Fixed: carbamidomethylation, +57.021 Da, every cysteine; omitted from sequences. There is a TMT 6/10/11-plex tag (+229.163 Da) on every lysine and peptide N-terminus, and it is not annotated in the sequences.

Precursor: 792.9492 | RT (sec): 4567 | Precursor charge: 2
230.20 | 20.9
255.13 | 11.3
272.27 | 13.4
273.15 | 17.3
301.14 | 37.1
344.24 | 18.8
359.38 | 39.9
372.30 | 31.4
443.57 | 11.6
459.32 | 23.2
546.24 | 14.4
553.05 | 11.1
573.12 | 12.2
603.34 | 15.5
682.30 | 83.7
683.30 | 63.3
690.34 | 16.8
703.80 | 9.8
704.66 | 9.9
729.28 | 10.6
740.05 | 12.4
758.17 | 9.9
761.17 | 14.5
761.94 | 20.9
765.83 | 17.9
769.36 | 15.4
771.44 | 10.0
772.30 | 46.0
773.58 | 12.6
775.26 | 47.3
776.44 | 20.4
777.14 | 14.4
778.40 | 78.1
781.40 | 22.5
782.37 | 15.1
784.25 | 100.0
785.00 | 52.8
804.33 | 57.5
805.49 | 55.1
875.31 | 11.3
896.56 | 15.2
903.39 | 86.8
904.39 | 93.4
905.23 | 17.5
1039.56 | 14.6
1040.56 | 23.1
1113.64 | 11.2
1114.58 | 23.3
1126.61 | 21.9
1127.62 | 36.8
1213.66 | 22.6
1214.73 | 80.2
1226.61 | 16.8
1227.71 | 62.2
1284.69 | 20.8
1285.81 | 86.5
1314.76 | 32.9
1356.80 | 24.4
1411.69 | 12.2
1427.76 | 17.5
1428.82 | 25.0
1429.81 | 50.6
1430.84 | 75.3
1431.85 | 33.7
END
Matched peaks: [(784.25, "p-H2O++"), (903.39, "b(8)"), (682.30, "y(6)"), (804.33, "b(7)"), (301.14, "b(1)"), (372.30, "b(2)"), (459.32, "b(3)"), (1213.66, "y(12)"), (781.40, "y(7)"), (1126.61, "y(11)"), (1284.69, "y(13)"), (344.24, "a(2)"), (273.15, "a(1)"), (690.34, "b(6)"), (1226.61, "b(11)"), (603.34, "b(5)"), (1039.56, "y(10)"), (546.24, "b(4)"), (255.13, "y(2)-NH3"), (1113.64, "b(10)")]
What it could be:
* AASSGSNVPLISPR, probability 0.99
PTMs: only the fixed ones | Mass error: +0.3 ppm | Intensity explained: 32% | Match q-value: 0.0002 | Species: Paratrimastix pyriformis | Precursor neutral mass: 1583.884 Da

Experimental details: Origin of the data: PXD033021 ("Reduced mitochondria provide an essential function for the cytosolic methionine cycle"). The sample derives from Paratrimastix pyriformis. The sample: material: cells; tmt channels: differential centrifugation subcellular fractions (LOPIT). The proteins had been digested by trypsin. The peptide ions were fragmented by CID; the mass spectrometer was Orbitrap Fusion. Fragment tolerance: 0.5 m/z.